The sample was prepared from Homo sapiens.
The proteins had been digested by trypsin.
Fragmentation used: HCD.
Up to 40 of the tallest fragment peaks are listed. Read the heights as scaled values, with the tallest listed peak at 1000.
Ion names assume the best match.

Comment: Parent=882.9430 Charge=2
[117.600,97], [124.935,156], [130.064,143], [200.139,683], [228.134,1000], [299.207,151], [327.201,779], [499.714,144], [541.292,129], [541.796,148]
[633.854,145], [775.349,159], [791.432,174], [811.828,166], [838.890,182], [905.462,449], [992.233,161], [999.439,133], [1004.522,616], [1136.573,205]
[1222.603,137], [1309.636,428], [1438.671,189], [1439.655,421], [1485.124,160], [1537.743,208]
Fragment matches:
* 905.462 = y9
* 1004.522 = y10
* 1222.603 = y12
* 1309.636 = y13
* 1438.671 = y14
* 1537.743 = y15
* 228.134 = b2
* 327.201 = b3
* 200.139 = a2
* 299.207 = a3
Leading candidate: NLVESSMVNGGLTSQTK
Conf.: highly likely, 90%
Modified residues: none
Chemical formula: C72H125N21O28S
Precursor mass error: -0.5 ppm
Explained intensity: 63%
Organism: Homo sapiens
Precursor neutral mass: 1763.871 Da